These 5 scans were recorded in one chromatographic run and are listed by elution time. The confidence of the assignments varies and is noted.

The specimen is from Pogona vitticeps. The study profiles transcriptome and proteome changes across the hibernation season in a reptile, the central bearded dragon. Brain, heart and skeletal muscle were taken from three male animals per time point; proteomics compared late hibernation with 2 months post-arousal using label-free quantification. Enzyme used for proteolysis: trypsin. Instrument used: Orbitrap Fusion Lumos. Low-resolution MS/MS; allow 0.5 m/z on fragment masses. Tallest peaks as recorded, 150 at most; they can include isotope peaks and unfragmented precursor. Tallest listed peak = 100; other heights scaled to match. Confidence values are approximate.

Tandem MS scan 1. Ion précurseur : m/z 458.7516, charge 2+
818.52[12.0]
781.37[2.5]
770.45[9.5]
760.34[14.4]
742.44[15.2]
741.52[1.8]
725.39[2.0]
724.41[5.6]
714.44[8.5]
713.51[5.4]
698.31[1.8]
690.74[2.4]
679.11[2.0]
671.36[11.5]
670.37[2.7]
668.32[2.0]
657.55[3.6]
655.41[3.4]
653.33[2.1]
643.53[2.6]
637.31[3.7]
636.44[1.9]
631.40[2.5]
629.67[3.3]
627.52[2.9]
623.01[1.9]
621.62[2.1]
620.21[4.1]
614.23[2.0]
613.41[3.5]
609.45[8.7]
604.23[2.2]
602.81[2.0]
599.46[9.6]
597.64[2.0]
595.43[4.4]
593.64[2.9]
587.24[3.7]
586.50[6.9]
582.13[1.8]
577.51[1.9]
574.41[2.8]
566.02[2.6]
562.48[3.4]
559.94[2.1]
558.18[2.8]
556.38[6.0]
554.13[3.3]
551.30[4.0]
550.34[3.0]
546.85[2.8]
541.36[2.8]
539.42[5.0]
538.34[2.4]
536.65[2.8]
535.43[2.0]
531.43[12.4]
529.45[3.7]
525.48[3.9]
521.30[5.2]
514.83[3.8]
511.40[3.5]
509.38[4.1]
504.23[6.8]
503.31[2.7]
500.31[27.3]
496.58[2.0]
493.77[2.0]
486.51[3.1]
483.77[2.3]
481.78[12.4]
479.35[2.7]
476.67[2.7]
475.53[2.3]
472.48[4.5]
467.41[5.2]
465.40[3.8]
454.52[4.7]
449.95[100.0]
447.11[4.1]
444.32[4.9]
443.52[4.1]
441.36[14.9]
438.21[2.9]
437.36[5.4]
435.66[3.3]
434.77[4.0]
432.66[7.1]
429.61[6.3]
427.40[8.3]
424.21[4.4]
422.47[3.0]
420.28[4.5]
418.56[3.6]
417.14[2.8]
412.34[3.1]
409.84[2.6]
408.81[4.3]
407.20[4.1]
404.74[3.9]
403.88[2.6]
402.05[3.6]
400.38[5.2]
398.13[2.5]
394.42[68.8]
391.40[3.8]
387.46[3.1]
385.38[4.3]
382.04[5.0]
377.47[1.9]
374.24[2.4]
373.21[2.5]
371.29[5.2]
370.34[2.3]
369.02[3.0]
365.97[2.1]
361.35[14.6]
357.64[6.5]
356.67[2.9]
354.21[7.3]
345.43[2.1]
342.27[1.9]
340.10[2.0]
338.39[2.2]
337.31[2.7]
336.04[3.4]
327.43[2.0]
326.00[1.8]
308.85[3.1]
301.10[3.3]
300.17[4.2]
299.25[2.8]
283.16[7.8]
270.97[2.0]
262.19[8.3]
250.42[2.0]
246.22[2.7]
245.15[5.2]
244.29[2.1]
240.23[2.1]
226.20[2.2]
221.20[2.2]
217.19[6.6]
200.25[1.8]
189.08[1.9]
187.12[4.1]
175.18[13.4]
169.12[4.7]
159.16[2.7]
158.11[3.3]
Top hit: EGNVRVSR
Match probability: 90%
Formula: C36H65N15O13; Theoretical neutral mass: 915.4886 Da; Residues the ladder does not order: N3-R5
Fragment assignments:
  449.95 precursor-H2O^2+
  394.42 y7^2+
  500.31 y4-NH3
  742.44 b7
  361.35 y3
  175.18 y1
  599.46 y5-NH3
  770.45 y7-NH3
  714.44 a7
  262.19 y2
  283.16 b3-H2O
  556.38 b5
  169.12 b2-H2O
  187.12 b2
  655.41 b6

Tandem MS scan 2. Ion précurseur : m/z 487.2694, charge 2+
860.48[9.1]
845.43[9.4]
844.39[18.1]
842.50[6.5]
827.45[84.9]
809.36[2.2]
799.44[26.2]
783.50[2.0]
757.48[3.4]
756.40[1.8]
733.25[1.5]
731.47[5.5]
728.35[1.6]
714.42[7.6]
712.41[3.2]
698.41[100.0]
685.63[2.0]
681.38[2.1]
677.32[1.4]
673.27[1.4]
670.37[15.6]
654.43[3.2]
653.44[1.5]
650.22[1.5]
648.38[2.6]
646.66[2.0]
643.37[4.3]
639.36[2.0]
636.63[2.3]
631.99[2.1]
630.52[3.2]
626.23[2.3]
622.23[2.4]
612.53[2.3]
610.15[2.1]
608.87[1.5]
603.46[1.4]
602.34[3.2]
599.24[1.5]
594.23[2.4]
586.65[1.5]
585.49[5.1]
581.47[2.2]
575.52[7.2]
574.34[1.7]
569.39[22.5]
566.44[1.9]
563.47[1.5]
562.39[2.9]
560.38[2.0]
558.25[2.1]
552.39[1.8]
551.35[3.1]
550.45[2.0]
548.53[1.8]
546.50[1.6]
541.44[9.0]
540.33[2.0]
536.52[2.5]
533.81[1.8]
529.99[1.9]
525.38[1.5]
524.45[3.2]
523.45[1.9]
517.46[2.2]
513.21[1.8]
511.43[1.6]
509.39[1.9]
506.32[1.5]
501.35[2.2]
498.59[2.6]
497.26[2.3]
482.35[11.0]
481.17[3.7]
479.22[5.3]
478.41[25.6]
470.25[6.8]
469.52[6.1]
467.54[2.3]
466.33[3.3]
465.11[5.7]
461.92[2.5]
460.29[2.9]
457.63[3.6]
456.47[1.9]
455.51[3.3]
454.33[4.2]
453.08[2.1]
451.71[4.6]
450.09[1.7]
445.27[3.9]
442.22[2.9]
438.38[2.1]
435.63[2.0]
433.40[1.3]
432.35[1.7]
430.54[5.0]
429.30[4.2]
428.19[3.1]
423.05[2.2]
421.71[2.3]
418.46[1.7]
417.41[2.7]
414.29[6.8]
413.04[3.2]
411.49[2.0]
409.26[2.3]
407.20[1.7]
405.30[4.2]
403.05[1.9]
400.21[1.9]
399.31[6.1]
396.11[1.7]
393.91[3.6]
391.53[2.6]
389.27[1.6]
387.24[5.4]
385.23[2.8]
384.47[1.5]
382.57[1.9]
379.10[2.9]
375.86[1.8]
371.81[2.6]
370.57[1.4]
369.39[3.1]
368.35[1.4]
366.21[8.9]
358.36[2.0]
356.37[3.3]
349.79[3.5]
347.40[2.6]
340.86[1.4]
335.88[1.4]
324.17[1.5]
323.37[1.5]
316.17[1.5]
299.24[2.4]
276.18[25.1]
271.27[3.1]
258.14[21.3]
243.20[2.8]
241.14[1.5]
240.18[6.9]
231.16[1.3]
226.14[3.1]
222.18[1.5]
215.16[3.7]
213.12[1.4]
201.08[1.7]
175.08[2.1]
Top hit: IERAVEEK
Match probability: 95%
Formula: C41H72N12O15; Theoretical neutral mass: 972.5240 Da; Residues the ladder does not order: none
Fragment assignments:
  698.41 b6
  827.45 b7
  799.44 a7
  478.41 precursor-H2O^2+
  276.18 y2
  569.39 b5
  258.14 y2-H2O
  860.48 y7
  541.44 a5
  366.21 y6^2+
  714.42 y6-NH3
  470.25 b4
  842.50 y7-H2O
  399.31 b3
  731.47 y6
  387.24 y3-H2O
  405.30 y3
  215.16 a2
  551.35 b5-H2O
  243.20 b2
  681.38 b6-NH3
  400.21 b3 13C

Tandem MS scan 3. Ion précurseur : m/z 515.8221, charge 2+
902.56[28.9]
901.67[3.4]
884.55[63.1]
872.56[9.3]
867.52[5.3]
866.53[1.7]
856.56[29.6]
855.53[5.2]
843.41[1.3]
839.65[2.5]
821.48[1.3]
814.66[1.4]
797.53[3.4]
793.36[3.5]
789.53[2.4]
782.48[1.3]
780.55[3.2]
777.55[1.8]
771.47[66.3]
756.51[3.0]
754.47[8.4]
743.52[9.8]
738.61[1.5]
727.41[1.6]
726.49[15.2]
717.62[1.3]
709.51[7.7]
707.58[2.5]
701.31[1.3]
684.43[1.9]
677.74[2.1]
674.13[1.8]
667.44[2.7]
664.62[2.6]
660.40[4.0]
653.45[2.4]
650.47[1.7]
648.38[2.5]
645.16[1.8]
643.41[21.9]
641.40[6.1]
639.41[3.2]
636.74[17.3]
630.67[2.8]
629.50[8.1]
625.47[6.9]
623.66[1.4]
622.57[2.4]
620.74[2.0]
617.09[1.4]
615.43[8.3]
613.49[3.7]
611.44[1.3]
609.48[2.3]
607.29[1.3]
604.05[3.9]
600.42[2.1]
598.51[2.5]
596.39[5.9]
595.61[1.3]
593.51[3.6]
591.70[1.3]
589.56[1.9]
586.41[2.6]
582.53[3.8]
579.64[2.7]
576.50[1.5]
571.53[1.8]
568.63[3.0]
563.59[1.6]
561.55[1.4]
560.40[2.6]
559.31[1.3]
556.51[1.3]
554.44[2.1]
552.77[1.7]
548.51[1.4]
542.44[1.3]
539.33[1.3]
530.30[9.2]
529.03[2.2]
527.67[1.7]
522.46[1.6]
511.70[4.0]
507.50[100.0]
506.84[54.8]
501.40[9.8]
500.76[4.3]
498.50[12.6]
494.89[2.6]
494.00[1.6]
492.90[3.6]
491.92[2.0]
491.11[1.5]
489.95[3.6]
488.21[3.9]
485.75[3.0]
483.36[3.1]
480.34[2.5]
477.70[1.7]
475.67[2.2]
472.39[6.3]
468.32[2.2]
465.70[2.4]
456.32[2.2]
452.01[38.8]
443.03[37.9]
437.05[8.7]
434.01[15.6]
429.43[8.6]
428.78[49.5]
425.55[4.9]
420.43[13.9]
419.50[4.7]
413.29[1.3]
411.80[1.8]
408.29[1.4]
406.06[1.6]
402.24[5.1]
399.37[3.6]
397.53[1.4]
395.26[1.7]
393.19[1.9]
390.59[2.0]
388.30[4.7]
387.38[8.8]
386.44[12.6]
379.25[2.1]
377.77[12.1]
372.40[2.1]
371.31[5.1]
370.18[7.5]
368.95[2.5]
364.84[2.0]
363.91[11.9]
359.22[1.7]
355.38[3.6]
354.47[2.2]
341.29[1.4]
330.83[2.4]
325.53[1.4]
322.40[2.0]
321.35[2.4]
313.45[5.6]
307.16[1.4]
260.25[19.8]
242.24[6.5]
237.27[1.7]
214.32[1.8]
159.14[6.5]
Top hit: GTTLKNKLR
Match probability: 50%
Not ruled out: GTTKLNKLR (10%); other (40%)
These differ by one swap of neighbours.
Fragment assignments under the best match:
  771.47 y6
  506.84 precursor-H2O^2+
  428.78 b8^2+
  856.56 b8
  260.25 b3
  726.49 b7-NH3
  386.44 y6^2+
  501.40 b5
  743.52 b7
  872.56 y7
  530.30 y4
  437.05 y7^2+
  754.47 y6-NH3
  615.43 b6
  159.14 b2
  483.36 b5-H2O
  727.41 b7-NH3 13C

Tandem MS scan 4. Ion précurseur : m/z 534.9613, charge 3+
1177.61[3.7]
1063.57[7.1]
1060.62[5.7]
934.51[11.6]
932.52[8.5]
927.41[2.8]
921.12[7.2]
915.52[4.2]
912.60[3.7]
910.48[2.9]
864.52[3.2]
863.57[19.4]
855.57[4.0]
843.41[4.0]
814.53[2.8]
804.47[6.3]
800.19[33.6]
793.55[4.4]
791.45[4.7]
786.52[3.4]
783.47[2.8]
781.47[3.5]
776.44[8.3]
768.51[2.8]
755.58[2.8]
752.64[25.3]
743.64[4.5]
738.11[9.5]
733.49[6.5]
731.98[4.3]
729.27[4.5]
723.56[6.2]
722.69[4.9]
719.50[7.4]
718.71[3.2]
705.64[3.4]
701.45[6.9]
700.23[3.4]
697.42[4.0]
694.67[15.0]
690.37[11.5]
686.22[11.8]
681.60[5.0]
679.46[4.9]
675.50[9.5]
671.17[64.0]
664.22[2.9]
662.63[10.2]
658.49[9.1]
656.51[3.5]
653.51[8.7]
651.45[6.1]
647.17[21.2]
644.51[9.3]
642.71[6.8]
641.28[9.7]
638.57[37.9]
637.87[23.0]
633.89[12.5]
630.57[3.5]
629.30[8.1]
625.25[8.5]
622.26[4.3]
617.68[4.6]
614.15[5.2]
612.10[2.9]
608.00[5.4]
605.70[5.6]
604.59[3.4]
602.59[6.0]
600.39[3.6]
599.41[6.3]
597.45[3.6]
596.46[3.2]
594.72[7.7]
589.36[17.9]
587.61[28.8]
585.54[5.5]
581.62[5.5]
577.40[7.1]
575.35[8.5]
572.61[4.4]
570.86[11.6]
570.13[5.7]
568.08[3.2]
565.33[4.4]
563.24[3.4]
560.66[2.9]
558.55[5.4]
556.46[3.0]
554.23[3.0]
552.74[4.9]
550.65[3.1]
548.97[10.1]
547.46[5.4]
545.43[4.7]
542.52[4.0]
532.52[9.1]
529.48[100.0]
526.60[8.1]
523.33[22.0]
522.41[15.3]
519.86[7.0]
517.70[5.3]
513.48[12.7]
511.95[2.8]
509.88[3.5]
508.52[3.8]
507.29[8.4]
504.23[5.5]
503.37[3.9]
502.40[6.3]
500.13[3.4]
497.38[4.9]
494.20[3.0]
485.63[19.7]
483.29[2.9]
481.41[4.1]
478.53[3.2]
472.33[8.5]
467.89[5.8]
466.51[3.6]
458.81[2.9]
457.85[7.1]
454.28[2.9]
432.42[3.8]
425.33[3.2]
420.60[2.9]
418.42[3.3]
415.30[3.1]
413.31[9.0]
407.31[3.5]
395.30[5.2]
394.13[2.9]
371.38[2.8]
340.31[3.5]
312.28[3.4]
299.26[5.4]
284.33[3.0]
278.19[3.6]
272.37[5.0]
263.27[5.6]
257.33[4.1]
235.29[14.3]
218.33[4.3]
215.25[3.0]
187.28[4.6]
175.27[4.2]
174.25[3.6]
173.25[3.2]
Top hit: QSITLQQEKESIAK
Match probability: 98%
Formula: C68H119N19O25; Theoretical neutral mass: 1601.8625 Da; Residues the ladder does not order: K9-K14
Fragment assignments:
  671.17 b6
  587.61 y10^2+
  637.87 y11^2+
  694.67 y12^2+
  738.11 y13^2+
  675.50 y6
  653.51 b6-H2O
  932.52 y8
  804.47 y7
  1060.62 y9

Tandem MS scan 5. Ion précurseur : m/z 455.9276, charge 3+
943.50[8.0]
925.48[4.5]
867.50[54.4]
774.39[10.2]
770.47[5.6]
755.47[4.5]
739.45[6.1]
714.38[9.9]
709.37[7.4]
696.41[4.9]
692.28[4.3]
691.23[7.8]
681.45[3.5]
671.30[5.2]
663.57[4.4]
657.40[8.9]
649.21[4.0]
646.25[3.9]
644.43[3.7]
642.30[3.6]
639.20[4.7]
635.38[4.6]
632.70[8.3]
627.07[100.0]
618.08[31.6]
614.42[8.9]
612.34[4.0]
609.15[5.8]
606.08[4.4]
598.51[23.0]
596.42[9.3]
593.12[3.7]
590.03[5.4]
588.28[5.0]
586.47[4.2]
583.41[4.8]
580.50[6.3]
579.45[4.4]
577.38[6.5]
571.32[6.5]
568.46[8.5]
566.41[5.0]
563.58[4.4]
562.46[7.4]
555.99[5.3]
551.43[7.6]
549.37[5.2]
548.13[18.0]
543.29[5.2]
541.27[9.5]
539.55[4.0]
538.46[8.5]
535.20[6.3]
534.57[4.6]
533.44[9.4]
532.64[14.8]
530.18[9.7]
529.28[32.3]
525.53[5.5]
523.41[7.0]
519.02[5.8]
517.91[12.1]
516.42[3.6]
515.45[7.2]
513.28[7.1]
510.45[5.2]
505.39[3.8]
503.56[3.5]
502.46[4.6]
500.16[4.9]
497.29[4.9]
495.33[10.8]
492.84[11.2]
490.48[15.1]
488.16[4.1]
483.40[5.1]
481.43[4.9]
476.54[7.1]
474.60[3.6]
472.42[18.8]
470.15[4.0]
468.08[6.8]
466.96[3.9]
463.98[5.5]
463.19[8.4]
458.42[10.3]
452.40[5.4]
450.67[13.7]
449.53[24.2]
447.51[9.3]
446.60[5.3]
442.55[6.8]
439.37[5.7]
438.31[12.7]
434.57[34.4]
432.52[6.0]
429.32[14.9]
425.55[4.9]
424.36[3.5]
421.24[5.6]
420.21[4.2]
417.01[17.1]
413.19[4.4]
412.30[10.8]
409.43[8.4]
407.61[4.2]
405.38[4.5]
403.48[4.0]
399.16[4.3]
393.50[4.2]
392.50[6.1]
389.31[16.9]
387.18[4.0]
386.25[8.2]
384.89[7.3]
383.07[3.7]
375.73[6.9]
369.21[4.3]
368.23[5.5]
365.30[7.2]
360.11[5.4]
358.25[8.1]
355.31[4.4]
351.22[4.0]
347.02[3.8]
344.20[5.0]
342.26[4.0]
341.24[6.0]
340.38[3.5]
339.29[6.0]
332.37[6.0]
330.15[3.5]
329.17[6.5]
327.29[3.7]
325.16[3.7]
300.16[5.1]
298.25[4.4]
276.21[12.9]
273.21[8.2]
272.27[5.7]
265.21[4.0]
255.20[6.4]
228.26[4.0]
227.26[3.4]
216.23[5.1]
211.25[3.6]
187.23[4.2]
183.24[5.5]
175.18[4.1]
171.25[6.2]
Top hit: no peptide assigned